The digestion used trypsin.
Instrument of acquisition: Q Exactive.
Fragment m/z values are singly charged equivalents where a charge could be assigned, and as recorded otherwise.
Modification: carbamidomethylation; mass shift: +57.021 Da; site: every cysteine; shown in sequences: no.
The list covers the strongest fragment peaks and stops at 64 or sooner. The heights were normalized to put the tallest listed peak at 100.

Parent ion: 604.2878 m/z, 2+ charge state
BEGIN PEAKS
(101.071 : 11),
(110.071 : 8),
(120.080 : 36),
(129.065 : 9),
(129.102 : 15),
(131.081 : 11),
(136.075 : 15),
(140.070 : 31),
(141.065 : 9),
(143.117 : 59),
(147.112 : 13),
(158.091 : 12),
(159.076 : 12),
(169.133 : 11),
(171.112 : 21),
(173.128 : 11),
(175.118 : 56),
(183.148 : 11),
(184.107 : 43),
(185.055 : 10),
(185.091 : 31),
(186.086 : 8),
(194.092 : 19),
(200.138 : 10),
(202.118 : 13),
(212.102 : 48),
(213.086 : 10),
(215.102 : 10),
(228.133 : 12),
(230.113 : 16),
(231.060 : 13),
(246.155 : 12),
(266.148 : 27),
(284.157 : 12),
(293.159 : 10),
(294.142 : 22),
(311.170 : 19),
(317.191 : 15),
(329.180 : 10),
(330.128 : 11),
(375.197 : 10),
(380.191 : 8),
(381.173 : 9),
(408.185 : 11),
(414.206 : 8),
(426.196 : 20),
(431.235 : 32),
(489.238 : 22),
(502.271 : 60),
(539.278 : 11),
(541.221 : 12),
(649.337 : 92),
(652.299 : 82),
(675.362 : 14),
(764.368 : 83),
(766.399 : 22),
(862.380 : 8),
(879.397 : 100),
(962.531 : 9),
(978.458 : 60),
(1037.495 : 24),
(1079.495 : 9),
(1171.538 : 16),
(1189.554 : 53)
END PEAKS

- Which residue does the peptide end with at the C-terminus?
  The residue is arginine (R).

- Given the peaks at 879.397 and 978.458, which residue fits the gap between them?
  The gap comes to 99.061. The residue that fits is valine (V), residue mass 99.068.

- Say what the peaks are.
  175.118 y1 | 246.155 y2 | 317.191 y3 | 431.235 y4 | 502.271 y5 | 649.337 y6 | 764.368 y7 | 879.397 y8 | 978.458 y9 | 1079.495 y10 | 230.113 b2 | 329.180 b3 | 158.091 y1-NH3 | 414.206 y4-NH3 | 212.102 b2-H2O | 213.086 b2-NH3 | 311.170 b3-H2O | 426.196 b4-H2O | 541.221 b5-H2O | 101.071 a1 | 202.118 a2 | 186.086 int(AN) | 215.102 int(VD) | 231.060 int(DD) | 330.128 int(VDD) | 120.080 imm. F

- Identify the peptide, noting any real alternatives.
  1) QTVDDFANAAR | near certain, 99%

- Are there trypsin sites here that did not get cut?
  The peptide contains none.

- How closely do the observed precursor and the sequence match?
  Error -1.5 ppm vs. calculated m/z 604.2887.

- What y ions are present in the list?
  y1, y2, y3, y4, y5, y6, y7, y8, y9 and y10.